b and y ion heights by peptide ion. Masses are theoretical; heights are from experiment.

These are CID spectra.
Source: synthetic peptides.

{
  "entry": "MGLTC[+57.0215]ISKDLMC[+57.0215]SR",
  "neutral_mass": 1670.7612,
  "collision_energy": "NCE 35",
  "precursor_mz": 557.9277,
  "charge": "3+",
  "peaks": {"175.119": [0.006, "y1"],"189.069": [0.032, "b2"],"211.594": [0.004, "y3++"],"262.151": [0.019, "y2"],"277.115": [0.021, "y4++"],"302.153": [0.041, "b3"],"333.657": [0.009, "y5++"],"391.170": [0.003, "y6++"],"403.201": [0.017, "b4"],"422.182": [0.146, "y3"],"446.225": [0.008, "b8++"],"455.218": [0.039, "y7++"],"498.734": [0.072, "y8++"],"503.738": [0.093, "b9++"],"553.222": [0.146, "y4"],"555.276": [0.002, "y9++"],"560.280": [0.001, "b10++"],"563.232": [0.004, "b5"],"625.801": [0.034, "b11++"],"635.291": [0.167, "y10++"],"666.306": [0.044, "y5"],"676.316": [0.036, "b6"],"685.815": [0.393, "y11++"],"705.816": [0.015, "b12++"],"742.357": [0.239, "y12++"],"749.332": [0.006, "b13++"],"763.348": [0.056, "b7"],"770.868": [1.000, "y13++"],"781.333": [0.055, "y6"],"891.443": [0.005, "b8"],"909.428": [0.004, "y7"],"996.460": [0.005, "y8"],"1006.470": [0.033, "b9"],"1109.544": [0.001, "y9"],"1119.554": [0.017, "b10"],"1250.594": [0.002, "b11"],"1269.575": [0.001, "y10"]}
}

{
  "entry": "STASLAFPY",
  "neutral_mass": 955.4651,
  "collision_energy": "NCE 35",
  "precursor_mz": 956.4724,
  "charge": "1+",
  "peaks": {"279.134": [0.037, "y2"],"347.156": [0.004, "b4"],"426.202": [0.255, "y3"],"460.240": [0.051, "b5"],"497.239": [0.034, "y4"],"531.277": [0.118, "b6"],"610.324": [0.027, "y5"],"678.346": [1.000, "b7"],"697.356": [0.021, "y6"],"768.393": [0.012, "y7"],"775.398": [0.188, "b8"],"869.440": [0.001, "y8"]}
}

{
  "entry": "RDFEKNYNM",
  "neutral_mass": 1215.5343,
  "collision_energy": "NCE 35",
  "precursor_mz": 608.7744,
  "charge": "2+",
  "peaks": {"264.101": [0.179, "y2"],"272.135": [0.173, "b2"],"335.155": [0.024, "y5++"],"419.204": [0.268, "b3"],"427.165": [0.147, "y3"],"473.210": [0.040, "y7++"],"477.227": [0.418, "b7++"],"534.249": [0.959, "b8++"],"541.208": [0.175, "y4"],"548.246": [1.000, "b4"],"669.302": [0.228, "y5"],"676.341": [0.653, "b5"],"790.384": [0.429, "b6"],"798.345": [0.099, "y6"],"945.413": [0.127, "y7"],"953.448": [0.613, "b7"],"1060.440": [0.040, "y8"],"1067.490": [0.033, "b8"]}
}

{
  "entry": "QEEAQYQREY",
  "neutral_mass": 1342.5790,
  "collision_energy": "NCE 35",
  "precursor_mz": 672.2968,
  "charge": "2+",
  "peaks": {"258.108": [0.083, "b2"],"311.124": [0.086, "y2"],"379.677": [0.008, "y5++"],"387.151": [0.081, "b3"],"443.706": [0.029, "y6++"],"458.188": [0.096, "b4"],"467.225": [0.823, "y3"],"479.225": [0.049, "y7++"],"517.239": [0.036, "b8++"],"543.746": [0.071, "y8++"],"581.760": [0.588, "b9++"],"586.247": [0.089, "b5"],"595.283": [0.603, "y4"],"608.267": [0.029, "y9++"],"749.310": [0.074, "b6"],"758.347": [1.000, "y5"],"877.369": [0.125, "b7"],"886.405": [0.329, "y6"],"957.442": [0.227, "y7"],"1033.470": [0.107, "b8"],"1086.485": [0.180, "y8"],"1162.512": [0.005, "b9"],"1215.528": [0.008, "y9"]}
}